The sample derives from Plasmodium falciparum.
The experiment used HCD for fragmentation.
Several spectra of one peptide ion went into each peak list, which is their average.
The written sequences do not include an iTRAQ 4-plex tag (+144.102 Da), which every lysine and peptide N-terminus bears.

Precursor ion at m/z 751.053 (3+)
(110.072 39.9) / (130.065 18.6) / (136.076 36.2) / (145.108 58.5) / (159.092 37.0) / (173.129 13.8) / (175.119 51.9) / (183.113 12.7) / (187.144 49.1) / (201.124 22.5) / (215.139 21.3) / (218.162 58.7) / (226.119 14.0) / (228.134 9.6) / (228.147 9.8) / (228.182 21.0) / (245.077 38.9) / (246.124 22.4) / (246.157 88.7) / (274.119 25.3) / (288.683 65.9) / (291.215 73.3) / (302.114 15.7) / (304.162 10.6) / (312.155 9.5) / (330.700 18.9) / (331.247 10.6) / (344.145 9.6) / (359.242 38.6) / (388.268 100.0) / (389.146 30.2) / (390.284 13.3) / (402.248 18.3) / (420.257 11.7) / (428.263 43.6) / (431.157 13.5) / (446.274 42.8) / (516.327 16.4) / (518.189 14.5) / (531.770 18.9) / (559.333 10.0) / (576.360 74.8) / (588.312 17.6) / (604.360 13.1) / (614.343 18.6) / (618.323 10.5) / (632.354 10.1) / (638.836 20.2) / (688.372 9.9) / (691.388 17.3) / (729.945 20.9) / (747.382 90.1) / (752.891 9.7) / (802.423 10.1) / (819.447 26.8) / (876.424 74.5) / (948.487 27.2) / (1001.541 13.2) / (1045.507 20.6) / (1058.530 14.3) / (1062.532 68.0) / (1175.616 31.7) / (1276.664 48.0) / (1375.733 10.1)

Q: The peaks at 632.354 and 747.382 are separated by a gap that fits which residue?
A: Peak-to-peak difference 115.028; matches aspartate (D), residue mass 115.027.

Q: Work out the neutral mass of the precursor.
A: 2250.137 Da, from (m/z − 1.00728) × 3.

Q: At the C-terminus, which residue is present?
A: Arginine (R).

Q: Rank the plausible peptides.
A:
- TISWDEVTINEQDKER, probability 99%

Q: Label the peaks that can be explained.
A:
- 145.108: whole tag
- 159.092: imm. W
- 173.129: internal IS-CO
- 175.119: y1
- 183.113: internal IS-H2O
- 187.144: internal TI-CO
- 201.124: internal IS
- 215.139: internal TI
- 218.162: a1
- 228.134: internal IN
- 245.077: internal DE
- 246.124: internal SW-CO
- 246.157: b1
- 274.119: internal SW
- 288.683: y3(2+)
- 302.114: internal WD
- 304.162: y2
- 331.247: a2
- 344.145: internal DEV
- 359.242: b2
- 389.146: internal SWD
- 402.248: internal KE
- 428.263: b3-H2O
- 431.157: internal WDE
- 446.274: b3
- 518.189: internal SWDE
- 531.770: y7(2+)
- 559.333: y3-NH3
- 576.360: y3
- 588.312: y8(2+)
- 604.360: a4
- 614.343: b4-H2O
- 632.354: b4
- 638.836: y9(2+)
- 688.372: y10(2+)
- 691.388: y4
- 747.382: b5
- 752.891: y11(2+)
- 802.423: y5-NH3
- 819.447: y5
- 876.424: b6
- 948.487: y6
- 1045.507: y7-NH3
- 1058.530: b8-H2O
- 1062.532: y7
- 1175.616: y8
- 1276.664: y9
- 1375.733: y10

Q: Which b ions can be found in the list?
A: b1, b2, b3, b4, b5 and b6.

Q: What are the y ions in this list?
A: y1, y2, y3, y4, y5, y6, y7, y8, y9, y10 and y11.

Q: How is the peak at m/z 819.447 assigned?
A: That peak, m/z 819.447, is y5: the last 5 residues (QDKER), charge 1+.